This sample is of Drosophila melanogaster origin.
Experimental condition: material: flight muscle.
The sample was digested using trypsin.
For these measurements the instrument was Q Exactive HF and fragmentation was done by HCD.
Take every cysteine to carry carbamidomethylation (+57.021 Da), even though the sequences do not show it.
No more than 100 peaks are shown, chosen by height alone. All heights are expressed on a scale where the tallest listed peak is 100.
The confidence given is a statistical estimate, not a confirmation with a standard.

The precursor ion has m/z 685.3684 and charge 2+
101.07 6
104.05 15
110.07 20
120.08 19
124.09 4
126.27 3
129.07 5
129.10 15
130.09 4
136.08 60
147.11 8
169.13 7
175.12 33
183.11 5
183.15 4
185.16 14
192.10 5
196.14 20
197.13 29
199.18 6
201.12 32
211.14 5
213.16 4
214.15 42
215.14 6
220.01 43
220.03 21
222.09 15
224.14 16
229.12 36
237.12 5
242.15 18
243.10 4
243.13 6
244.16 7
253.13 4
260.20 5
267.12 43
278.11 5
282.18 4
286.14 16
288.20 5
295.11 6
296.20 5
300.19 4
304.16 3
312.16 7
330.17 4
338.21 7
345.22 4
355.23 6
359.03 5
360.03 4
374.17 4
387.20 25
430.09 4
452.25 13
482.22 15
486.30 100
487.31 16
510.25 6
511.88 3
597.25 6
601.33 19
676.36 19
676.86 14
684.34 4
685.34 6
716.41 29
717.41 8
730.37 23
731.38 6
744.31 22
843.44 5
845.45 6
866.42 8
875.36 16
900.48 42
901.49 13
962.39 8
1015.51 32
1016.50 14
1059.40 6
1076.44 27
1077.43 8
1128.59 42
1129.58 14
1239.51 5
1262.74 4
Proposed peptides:
* QLLDGLEDPTLR | high, 99%
PTMs: none | Molecular formula: C59H100N16O21 | Backbone bonds with an ion: 8 of 11 | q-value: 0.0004 | From protein: leucine--tRNA ligase (LeuRS-m, Q9VZ82) | Location: 231-242 | Order not fixed by the main ion series: Q1-L2, G5-L6, P9-T10
Peaks accounted for: y1 +R (175.12), y2 +L (288.20), y4 +PT (486.30), y5 +D (601.33), y6 +E (730.37), y8 +GL (900.48), y9 +D (1015.51), y10 +L (1128.59), b2 +QL (242.15), b3 +L (355.23), b2-H2O (224.14), b3-NH3 (338.21), b4-H2O (452.25), b5-NH3 (510.25), b8-H2O (866.42), a1 (101.07), a2 (214.15), precursor-H2O 2+ (676.36), int. LDG (286.14), y4 13C (487.31), precursor-H2O 2+ 13C (676.86)